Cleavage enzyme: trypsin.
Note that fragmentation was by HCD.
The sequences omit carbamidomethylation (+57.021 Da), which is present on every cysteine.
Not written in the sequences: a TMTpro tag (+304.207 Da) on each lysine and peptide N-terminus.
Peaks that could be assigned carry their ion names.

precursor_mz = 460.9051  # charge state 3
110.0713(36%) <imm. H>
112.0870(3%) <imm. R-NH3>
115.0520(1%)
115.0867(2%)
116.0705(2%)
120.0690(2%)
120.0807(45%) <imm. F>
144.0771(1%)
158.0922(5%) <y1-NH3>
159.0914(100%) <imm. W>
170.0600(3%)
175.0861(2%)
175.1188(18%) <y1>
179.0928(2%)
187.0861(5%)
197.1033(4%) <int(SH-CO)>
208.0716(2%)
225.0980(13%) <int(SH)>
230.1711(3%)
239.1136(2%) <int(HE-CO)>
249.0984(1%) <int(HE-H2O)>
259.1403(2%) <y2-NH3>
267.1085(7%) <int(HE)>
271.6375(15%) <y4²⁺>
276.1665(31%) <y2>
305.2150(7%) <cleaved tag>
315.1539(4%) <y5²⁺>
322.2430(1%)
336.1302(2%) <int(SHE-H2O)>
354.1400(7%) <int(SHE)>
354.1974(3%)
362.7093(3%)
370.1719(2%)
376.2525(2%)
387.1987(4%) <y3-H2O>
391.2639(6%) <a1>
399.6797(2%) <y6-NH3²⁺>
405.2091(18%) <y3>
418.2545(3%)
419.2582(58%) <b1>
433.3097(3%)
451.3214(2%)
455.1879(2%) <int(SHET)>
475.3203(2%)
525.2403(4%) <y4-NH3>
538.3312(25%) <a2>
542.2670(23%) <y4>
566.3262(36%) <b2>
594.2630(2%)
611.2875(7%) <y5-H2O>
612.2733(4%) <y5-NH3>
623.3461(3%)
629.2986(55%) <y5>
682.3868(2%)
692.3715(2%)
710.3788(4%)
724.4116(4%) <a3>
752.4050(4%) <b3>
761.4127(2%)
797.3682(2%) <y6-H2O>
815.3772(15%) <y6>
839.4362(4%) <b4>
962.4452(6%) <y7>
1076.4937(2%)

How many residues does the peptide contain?
8 residues.

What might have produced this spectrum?
NFWSHETR - very high, 99%

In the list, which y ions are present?
y1, y2, y3, y4, y5, y6 and y7.